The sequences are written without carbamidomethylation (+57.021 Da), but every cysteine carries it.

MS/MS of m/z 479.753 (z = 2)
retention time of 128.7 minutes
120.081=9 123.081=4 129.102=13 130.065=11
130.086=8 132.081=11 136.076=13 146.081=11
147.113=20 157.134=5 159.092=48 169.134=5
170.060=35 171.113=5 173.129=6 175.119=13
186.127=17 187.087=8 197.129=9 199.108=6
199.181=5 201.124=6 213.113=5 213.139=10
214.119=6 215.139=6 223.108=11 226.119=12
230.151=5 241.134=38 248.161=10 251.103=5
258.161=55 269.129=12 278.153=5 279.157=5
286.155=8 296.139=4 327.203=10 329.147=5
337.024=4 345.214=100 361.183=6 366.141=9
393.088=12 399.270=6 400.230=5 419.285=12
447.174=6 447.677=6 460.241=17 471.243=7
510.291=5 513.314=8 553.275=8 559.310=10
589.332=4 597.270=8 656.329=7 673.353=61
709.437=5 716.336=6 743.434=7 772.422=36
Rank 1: WVNVDPTK
Certainty: confident, 99%
Modifications: none
Bond coverage: 7 of 7
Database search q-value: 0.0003
Protein match: Uncharacterized protein Rv1954A (Rv1954A, P0CV86)
Location: 87-94
Protein's organism: Mycobacterium tuberculosis
Residues whose order the peaks leave open: none
Assignments: 129.102 -> y1-18, 130.086 -> y1-17, 147.113 -> y1, 159.092 -> immonium W, 171.113 -> int. PT-28, 199.108 -> int. PT, 214.119 -> int. VN, 230.151 -> y2-18, 248.161 -> y2, 258.161 -> a2, 286.155 -> b2, 327.203 -> y3-18, 329.147 -> int. NVD, 345.214 -> y3, 460.241 -> y4, 471.243 -> precursor-17^2, 559.310 -> y5, 597.270 -> b5-17, 656.329 -> y6-17, 673.353 -> y6, 772.422 -> y7

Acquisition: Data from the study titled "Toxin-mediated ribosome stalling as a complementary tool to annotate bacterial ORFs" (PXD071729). Sampled organism(s): Mycobacterium tuberculosis H37Rv. The peptides result from digestion with trypsin. Acquired on Orbitrap Eclipse.